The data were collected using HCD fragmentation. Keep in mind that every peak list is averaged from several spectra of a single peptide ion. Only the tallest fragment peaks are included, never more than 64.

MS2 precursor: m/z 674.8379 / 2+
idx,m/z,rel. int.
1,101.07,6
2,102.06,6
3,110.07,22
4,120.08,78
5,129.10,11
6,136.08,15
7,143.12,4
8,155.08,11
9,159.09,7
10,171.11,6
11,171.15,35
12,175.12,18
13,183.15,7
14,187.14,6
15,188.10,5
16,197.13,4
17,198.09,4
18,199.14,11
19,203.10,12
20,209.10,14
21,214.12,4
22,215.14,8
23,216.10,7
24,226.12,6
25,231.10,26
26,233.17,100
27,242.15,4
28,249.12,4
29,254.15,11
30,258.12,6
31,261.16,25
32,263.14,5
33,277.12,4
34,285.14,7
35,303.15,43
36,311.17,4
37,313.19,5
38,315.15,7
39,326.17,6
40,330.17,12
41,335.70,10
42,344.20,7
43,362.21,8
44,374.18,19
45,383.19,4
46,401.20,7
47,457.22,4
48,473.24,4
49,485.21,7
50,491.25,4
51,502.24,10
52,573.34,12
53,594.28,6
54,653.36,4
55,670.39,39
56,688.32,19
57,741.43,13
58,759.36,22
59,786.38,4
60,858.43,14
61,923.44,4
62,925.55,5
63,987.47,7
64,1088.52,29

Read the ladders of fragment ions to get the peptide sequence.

For the precursor at m/z 674.8379 in charge state 2+, the neutral mass is 1347.661 Da.

The y ladder begins at 19.018 (water plus a proton) and is read from the C-terminus:
y2 303.15: +284.13 = possibly F + H
y3 374.18: +71.03 = A
y4 502.24: +128.06 = Q
y5 688.32: +186.08 = W
y6 759.36: +71.04 = A
y7 858.43: +99.07 = V
y8 987.47: +129.04 = E
y9 1088.52: +101.05 = T
Mass difference, last y ion to MH+: 260.15 = possibly F + L/I

Take a proton (1.007) as the start and read the b series from the N-terminus:
b2 261.16: +260.15 = possibly F + L/I
b3 362.21: +101.05 = T
b4 491.25: +129.04 = E

Sequence with mass gaps: <260.15>TEVAWQA<284.13>.

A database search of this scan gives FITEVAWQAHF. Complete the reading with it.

- FI: calculated 260.152, observed 260.15
- HF: calculated 284.127, observed 284.13
The whole peptide comes to 1347.661 Da, against 1347.661 measured.

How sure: high, 99%
Fragment annotation:
mz,ion
303.15,y2
374.18,y3
502.24,y4
688.32,y5
759.36,y6
858.43,y7
987.47,y8
1088.52,y9
261.16,b2
362.21,b3
491.25,b4
285.14,y2-H2O
485.21,y4-NH3
344.20,b3-H2O
473.24,b4-H2O
233.17,a2
143.12,int VA-CO
171.11,int VA
187.14,int IT-CO
197.13,int IT-H2O
203.10,int TE-CO
209.10,int AH
215.14,int IT
231.10,int TE
258.12,int AW
315.15,int WQ
330.17,int TEV
401.20,int TEVA
457.22,int AWQA
101.07,imm Q
102.06,imm E
110.07,imm H
120.08,imm F
159.09,imm W